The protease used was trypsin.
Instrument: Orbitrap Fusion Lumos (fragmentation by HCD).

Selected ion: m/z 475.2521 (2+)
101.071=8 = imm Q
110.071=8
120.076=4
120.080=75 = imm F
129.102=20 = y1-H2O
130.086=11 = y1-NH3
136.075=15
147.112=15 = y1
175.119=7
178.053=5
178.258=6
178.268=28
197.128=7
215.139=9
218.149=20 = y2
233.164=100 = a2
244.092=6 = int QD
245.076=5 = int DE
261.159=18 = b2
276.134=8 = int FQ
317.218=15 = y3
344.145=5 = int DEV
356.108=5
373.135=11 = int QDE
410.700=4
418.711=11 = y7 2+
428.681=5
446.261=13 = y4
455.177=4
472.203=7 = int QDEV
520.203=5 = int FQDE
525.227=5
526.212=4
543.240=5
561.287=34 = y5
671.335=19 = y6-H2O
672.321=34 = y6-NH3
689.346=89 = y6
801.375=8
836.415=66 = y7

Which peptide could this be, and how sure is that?
LFQDEVAK
ID confidence: 0.99

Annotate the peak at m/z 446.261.
Ion: y4. m/z: 446.261. Corresponds to the last 4 residues (EVAK), charge 1+.

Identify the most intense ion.
Peak at m/z 233.164, assigned a2: the first 2 residues (LF), charge 1+, minus CO.

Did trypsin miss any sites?
No.